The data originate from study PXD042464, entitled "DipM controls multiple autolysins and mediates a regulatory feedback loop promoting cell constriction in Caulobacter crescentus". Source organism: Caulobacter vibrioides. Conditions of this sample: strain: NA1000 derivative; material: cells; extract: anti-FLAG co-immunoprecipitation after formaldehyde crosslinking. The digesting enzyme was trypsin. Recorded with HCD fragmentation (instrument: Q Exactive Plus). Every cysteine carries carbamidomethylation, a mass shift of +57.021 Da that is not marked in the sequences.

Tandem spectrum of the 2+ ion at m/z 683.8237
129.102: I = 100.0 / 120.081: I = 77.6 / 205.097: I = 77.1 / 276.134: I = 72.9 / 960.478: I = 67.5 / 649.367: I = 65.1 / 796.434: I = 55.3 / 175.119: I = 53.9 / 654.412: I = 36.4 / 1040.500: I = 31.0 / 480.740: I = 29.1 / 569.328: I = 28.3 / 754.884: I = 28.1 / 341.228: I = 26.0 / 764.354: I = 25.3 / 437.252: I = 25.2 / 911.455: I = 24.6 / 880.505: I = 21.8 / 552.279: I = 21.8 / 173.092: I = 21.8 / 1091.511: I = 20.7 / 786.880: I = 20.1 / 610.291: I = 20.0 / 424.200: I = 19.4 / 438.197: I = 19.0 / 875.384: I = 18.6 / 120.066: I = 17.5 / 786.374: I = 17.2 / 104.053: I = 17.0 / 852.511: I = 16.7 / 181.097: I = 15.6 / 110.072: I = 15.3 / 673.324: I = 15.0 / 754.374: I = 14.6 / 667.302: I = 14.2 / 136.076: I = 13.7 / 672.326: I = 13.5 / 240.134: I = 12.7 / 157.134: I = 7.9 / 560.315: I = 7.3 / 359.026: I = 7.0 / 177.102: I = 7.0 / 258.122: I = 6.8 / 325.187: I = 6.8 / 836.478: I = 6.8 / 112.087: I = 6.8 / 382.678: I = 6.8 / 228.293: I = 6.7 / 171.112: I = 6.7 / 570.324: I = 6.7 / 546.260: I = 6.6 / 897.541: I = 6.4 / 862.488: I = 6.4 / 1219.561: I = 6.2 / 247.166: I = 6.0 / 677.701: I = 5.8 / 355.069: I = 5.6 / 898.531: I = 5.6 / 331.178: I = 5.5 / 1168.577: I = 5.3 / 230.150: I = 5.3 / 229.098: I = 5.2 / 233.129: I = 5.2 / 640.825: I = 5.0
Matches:
#1 FGAMLT[Dehydrated]PDDYVR 90%
Mods: dehydration on T6
Elemental formula: C62H91N15O18S
Cleavages seen: 10 of 11
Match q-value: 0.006
Neutral mass: 1365.633 Da
Order not fixed by the main ion series: Y10-V11
Assignments: y1 at 175.119, y3 at 437.252, y4 at 552.279, y5 at 667.302, y6 at 764.354, y6++ at 382.678, y7++ at 424.200, y8 at 960.478, y8++ at 480.740, y9 at 1091.511, y9++ at 546.260, y11 at 1219.561, y11++ at 610.291, b2 at 205.097, b3 at 276.134, b3-H2O at 258.122, a2 at 177.102, T[Dehydrated]P internal at 181.097, imm. M at 104.053, imm. R-NH3 at 112.087, imm. F at 120.081, imm. Y at 136.076